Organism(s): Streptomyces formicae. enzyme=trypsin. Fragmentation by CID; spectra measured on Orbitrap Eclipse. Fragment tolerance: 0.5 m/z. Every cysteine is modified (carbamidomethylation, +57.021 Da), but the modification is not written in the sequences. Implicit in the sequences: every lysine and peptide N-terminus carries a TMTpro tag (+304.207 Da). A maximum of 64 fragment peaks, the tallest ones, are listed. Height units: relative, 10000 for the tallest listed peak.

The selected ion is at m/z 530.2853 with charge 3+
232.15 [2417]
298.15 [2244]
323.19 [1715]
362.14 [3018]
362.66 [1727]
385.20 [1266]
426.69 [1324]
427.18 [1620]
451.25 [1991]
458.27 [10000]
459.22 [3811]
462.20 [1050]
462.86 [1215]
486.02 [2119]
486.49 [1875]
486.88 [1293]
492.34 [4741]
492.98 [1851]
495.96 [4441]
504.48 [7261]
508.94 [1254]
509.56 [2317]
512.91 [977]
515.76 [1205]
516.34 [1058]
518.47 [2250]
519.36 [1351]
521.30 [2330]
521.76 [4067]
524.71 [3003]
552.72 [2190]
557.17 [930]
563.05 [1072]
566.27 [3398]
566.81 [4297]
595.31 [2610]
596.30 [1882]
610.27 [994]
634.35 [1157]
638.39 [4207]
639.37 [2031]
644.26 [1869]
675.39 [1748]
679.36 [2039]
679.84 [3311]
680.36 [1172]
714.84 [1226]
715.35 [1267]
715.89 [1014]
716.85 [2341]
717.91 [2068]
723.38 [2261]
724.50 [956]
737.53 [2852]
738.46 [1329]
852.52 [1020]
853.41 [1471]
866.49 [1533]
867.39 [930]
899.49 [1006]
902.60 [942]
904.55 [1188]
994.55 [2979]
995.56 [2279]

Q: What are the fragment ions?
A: y2 (232.15) | y5(2+) (298.15) | y7(2+) (362.14) | y8(2+) (427.18) | y4 (458.27) | y4 M+1 (459.22) | b6(2+) (462.20) | b8(2+) (566.81) | y5 (595.31) | b3 (638.39) | b3 M+1 (639.37) | b10(2+) (679.84) | y7 (723.38) | y7 M+1 (724.50) | b4 (737.53) | b4 M+1 (738.46) | b5 (866.49) | b5 M+1 (867.39) | b7 (994.55) | b7 M+1 (995.56)

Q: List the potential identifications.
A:
- LGYVEGAHPEGR (99%)

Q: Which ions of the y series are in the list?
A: y2, y4, y5, y7 and y8.